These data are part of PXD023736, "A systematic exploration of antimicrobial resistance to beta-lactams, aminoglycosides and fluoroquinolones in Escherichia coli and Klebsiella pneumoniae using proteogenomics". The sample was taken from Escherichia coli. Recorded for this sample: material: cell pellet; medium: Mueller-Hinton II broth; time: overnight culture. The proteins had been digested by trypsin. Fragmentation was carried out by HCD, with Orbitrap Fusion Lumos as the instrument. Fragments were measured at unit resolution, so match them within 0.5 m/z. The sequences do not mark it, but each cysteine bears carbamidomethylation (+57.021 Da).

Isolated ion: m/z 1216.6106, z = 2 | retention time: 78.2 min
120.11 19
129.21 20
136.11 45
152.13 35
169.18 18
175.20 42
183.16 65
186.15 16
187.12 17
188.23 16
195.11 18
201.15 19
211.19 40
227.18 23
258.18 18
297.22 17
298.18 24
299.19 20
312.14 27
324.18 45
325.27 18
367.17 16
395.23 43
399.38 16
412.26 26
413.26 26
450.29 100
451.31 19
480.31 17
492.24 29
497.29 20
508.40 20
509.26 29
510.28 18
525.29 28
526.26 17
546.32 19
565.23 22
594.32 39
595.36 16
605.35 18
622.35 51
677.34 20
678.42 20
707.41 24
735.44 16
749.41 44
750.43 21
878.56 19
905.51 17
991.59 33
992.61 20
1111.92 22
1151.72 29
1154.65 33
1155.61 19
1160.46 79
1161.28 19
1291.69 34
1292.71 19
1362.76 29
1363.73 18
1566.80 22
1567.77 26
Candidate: LPPEANLMGFAHYLEALDFQR (99%)
Molecular formula: C112H166N28O31S; Theoretical neutral mass: 2431.1995 Da; Precursor error: +3.0 ppm; Intensity explained: 57%; Cleavages seen: 16 of 20; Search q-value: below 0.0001; Protein: Hydrogenase-1 large chain (hyaB, P0ACD8); Location: 194-214; Protein's organism: Escherichia coli; Order not fixed by the main ion series: P3-A5, G9-F10, F19-Q20
Peak assignments: y3 = 450.29, y20^2 = 1160.46, a2 = 183.16, b6 = 622.35, imm. Y = 136.11, y6 = 749.41, y1 = 175.20, b2 = 211.19, a6 = 594.32, y10 = 1291.69, y8 = 991.59, y9 = 1154.65, y11 = 1362.76, y13 M+1 = 1567.77, a7 = 707.41, y4 = 565.23, y13 = 1566.80, y6 M+1 = 750.43, y8 M+1 = 992.61, b5 = 508.40, y5 = 678.42, y10 M+1 = 1292.71, y3 M+1 = 451.31, y7 = 878.56, imm. F = 120.11, y9 M+1 = 1155.61, b6-NH3 = 605.35, y11 M+1 = 1363.73, a5 = 480.31, b9-H2O = 905.51, b7 = 735.44